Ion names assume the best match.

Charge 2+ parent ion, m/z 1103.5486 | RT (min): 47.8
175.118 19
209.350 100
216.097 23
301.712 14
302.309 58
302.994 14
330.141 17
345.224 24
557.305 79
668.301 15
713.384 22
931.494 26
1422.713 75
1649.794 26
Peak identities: [(175.118, "y1 +R"), (345.224, "y3 +VA"), (557.305, "y5 +PD"), (713.384, "y7 +GV"), (931.494, "y9 +FA"), (1422.713, "y13"), (216.097, "b2 +TN"), (330.141, "b3 +N"), (1649.794, "b15")]
Peptide: TNNVQNIFTNEFAGVPDVAR
Estimated probability: 90%
Also possible: none
Modified residues: none
Formula: C96H148N28O32
Error: +0.5 ppm
Bond coverage: 8 of 19
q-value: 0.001
Order not shown by the fragments: T1-N2, V4-I7, F8-E11, F12-A13, G14-V15, P16-D17, V18-A19

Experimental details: Species in the dataset: Hordeum vulgare and Rhizopus arrhizus. Conditions of this sample: treatment: solid-state fermentation with Rhizopus oryzae; material: brewer's spent grain. Digestion of the proteins employed trypsin. Run on Q Exactive HF, fragmented with HCD.